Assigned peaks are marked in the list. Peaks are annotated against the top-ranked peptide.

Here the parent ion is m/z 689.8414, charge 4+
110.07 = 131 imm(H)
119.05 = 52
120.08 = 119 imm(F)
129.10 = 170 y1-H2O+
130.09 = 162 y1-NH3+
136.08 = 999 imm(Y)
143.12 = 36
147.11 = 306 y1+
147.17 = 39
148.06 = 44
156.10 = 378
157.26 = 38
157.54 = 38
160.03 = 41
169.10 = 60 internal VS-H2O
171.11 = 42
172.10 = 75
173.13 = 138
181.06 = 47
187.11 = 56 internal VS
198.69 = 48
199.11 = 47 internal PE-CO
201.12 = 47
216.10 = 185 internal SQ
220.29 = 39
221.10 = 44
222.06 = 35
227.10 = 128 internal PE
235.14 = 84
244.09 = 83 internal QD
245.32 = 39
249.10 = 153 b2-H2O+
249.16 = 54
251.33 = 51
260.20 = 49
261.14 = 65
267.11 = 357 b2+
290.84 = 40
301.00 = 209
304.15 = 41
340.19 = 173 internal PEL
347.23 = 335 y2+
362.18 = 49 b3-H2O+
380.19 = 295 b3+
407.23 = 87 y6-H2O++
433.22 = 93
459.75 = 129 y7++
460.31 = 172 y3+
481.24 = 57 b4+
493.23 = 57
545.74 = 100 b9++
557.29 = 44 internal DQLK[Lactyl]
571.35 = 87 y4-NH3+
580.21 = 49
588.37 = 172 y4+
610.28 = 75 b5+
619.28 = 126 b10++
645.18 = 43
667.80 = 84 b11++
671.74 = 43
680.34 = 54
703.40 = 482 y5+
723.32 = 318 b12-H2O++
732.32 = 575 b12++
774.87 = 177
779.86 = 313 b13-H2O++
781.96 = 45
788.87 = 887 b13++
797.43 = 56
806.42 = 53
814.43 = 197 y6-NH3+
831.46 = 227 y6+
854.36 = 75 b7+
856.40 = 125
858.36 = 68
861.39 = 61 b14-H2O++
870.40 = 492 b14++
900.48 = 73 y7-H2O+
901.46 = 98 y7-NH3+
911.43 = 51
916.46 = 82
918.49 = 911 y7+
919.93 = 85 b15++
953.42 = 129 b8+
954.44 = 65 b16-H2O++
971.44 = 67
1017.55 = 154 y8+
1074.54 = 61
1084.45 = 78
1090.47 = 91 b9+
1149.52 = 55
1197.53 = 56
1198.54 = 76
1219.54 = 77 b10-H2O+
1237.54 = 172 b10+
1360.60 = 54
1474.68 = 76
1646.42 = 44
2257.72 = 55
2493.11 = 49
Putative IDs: {"EHITEEDVHFPELYVSQDQLK[Lactyl]K": "90%"}
Modifications: lactylation on K21
Molecular formula: C123H186N30O42
Monoisotopic mass: 2755.3341 Da
Matched intensity: 75%
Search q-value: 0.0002
Neutral mass: 2755.336 Da
Order not shown by the fragments: E1-H2, E6-D7

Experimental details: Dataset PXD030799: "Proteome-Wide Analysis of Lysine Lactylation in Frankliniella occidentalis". Species sampled: Frankliniella sp. BIOUG14947-G11. Conditions of this sample: material: whole insect; extract: anti-lactyllysine immunoaffinity enrichment. Proteolysis was carried out with trypsin. Acquisition: HCD on Q Exactive HF.